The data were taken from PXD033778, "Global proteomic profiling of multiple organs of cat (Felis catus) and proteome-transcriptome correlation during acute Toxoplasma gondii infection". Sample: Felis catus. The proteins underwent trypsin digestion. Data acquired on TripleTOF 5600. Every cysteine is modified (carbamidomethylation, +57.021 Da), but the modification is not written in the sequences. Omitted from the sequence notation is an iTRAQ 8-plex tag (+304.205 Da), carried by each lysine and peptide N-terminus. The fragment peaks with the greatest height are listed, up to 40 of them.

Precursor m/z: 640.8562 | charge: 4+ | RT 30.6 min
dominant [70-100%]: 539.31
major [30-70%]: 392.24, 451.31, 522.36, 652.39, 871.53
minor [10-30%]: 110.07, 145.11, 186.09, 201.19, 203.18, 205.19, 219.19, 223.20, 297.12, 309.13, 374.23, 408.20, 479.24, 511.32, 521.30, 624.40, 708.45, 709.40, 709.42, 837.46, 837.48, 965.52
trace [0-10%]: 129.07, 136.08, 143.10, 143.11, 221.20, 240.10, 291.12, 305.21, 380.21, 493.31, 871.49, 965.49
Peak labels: 451.31 -> y1+ +K, 522.36 -> y2+ +A, 708.45 -> y4+ +SV, 871.53 -> y5+ +Y, 392.24 -> b1+ +S, 539.31 -> b2+ +F, 652.39 -> b3+ +I, 709.42 -> b4+ +G, 837.48 -> b5+ +Q, 965.52 -> b6+ +Q, 521.30 -> b2-H2O+, 511.32 -> a2+, 624.40 -> a3+, 110.07 -> imm(H), 136.08 -> imm(Y), 305.21 -> intact tag
Match: SFIGQQFAVGNHVYSVAK
Certainty: secure, 99%
Other possibilities: none in contention
Modifications: only the fixed ones | Calculated mass: 2559.4059 Da | Error: -4.0 ppm | Share of listed intensity explained: 61% | Cleavages seen: 10 of 17 | Protein match: Phosphoglucomutase 5 (PGM5, A0ABI7ZEQ0) | Residues: 458-475 | Organism: Felis catus | Neutral mass: 2559.396 Da | Residues whose order the peaks leave open: F7-V13, S15-V16